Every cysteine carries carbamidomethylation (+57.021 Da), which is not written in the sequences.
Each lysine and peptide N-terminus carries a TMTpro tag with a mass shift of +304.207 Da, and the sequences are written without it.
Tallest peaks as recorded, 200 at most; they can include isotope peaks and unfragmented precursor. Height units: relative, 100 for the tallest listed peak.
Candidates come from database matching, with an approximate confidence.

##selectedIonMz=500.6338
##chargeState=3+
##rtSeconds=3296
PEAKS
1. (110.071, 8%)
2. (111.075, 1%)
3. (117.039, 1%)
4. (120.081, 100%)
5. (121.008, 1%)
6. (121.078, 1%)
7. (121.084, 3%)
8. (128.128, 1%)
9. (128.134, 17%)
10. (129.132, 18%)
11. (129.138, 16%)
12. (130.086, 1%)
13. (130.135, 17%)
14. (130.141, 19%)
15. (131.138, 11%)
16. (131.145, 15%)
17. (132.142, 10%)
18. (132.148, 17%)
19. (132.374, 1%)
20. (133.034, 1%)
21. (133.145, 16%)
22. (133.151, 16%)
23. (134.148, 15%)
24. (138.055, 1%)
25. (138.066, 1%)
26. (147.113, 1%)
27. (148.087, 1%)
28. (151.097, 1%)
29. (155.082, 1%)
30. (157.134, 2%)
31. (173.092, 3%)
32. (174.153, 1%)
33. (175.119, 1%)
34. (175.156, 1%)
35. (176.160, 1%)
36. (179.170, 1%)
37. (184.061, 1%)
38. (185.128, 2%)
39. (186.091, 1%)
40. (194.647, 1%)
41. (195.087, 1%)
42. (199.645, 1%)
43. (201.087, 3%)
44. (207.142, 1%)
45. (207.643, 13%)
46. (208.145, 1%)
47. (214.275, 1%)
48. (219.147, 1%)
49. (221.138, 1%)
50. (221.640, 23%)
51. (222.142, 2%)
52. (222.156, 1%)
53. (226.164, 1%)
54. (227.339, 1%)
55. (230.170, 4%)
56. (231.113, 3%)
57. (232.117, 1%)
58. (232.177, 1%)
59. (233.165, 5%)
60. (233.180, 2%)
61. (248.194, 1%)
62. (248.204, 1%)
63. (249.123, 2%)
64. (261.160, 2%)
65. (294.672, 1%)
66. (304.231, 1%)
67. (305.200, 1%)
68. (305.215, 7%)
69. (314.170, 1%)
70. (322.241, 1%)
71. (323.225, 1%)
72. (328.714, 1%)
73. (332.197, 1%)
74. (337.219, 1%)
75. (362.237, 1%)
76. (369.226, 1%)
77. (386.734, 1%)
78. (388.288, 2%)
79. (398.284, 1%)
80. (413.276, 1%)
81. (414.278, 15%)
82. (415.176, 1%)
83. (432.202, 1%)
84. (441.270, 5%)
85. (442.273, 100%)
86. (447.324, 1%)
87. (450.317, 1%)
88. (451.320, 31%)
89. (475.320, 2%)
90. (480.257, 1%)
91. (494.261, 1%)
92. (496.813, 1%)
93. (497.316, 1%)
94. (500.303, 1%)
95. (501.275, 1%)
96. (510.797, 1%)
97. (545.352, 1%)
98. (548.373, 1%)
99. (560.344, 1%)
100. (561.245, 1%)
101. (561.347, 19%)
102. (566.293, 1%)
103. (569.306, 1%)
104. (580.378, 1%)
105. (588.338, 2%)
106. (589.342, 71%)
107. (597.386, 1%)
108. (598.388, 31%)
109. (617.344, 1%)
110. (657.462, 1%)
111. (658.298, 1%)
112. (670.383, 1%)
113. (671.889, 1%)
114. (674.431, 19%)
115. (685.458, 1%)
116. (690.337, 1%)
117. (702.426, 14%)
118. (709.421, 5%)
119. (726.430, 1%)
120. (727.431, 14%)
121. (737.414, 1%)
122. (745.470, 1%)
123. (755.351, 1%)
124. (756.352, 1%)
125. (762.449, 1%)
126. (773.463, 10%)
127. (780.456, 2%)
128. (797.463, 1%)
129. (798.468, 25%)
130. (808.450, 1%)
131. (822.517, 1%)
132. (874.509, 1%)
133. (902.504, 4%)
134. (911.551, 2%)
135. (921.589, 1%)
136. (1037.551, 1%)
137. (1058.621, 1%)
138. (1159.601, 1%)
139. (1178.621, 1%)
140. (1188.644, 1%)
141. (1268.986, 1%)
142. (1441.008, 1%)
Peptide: HFIAEFK [99%]
PTMs: only the fixed ones | Formula: C60[13C]14H112N12[15N]4O16 | Monoisotopic mass: 1498.8793 Da | Precursor error: +0.2 ppm | Bonds covered: 6 of 6 | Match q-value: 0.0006 | Order not fixed by the main ion series: none
Annotated peaks: 451.320 is y1 | 226.164 is y1++ | 598.388 is y2 | 727.431 is y3 | 798.468 is y4 | 911.551 is y5 | 1058.621 is y6 | 442.273 is b1 | 221.640 is b1++ | 589.342 is b2 | 702.426 is b3 | 773.463 is b4 | 902.504 is b5 | 580.378 is y2-H2O | 709.421 is y3-H2O | 780.456 is y4-H2O | 414.278 is a1 | 561.347 is a2 | 674.431 is a3 | 745.470 is a4 | 874.509 is a5 | 157.134 is int IA-CO | 173.092 is int AE-CO | 185.128 is int IA | 201.087 is int AE | 233.165 is int FI-CO | 261.160 is int FI | 314.170 is int IAE | 332.197 is int FIA | 110.071 is Imm-H | 120.081 is Imm-F | 305.215 is tag ion | 128.128 is reporter | 128.134 is reporter | 129.132 is reporter | 129.138 is reporter | 130.135 is reporter | 130.141 is reporter | 131.138 is reporter | 131.145 is reporter | 132.142 is reporter | 132.148 is reporter | 133.145 is reporter | 133.151 is reporter | 134.148 is reporter | 111.075 is Imm-H 13C | 121.084 is Imm-F 13C | 222.142 is b1++ 13C

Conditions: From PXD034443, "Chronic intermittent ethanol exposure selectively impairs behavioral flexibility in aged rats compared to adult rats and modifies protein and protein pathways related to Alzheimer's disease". The specimen is from Rattus norvegicus. Conditions of this sample: material: hippocampus; time: aged (70 weeks old at start); tmt mix: ethanol gavage and water gavage rats; fraction: 12. Cleavage enzyme: trypsin. Instrument = Q Exactive HF.